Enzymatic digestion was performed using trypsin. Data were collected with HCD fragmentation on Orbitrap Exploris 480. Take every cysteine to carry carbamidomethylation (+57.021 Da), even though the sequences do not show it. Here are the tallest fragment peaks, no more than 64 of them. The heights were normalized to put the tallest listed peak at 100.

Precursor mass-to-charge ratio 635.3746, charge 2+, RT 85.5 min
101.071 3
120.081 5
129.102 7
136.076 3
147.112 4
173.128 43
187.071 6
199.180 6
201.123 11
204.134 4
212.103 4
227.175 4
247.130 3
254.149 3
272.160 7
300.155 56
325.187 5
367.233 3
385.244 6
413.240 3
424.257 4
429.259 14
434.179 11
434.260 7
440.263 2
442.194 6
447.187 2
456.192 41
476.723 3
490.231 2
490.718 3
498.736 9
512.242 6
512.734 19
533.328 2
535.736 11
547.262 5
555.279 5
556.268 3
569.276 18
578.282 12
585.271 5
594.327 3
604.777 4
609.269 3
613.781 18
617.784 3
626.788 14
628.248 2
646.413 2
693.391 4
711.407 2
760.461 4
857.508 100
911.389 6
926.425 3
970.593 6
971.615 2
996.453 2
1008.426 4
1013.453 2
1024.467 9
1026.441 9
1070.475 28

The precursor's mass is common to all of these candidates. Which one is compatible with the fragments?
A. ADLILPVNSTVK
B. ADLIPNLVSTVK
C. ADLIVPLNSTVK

The answer is B, ADLIPNLVSTVK. How many b and y ions match? 8 for A, 11 for B and 8 for C.

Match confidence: 99%
Interpreted peaks:
147.11,y1
434.26,y4
533.33,y5
646.41,y6
760.46,y7
857.51,y8
429.26,y8^2+
970.59,y9
187.07,b2
300.16,b3
413.24,b4
129.10,y1-18
272.16,a3
385.24,a4
325.19,int. IPN
424.26,int. PNLV